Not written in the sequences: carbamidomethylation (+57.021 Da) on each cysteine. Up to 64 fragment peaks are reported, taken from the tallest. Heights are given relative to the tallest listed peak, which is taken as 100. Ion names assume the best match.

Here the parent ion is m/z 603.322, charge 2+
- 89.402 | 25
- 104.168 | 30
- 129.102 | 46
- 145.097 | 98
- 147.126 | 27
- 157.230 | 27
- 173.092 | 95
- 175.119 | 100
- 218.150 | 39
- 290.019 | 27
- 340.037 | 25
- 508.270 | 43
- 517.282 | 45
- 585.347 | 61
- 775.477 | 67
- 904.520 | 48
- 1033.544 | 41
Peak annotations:
mz,ion
129.102,y1-H2O
145.097,a2
173.092,b2
218.150,y2
508.270,y9-H2O^2
517.282,y9^2
775.477,y7
904.520,y8
1033.544,y9
Sequence: TAEETTNLKAK (very likely)
Modifications: none
Explained intensity: 62%
Cleavages seen: 4 of 10
Source protein: Electron carrier protein (BATR1942_02915, A0ABN3Z7X8)
Species: Bacillus atrophaeus
Precursor neutral mass: 1204.629 Da
Residues the ladder does not order: T1-A2, T5-K9, A10-K11

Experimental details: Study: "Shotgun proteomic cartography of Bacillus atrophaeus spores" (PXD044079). Sample: Bacillus atrophaeus ATCC 9372. Proteins were proteolysed with trypsin. Instrument used: Q Exactive HF.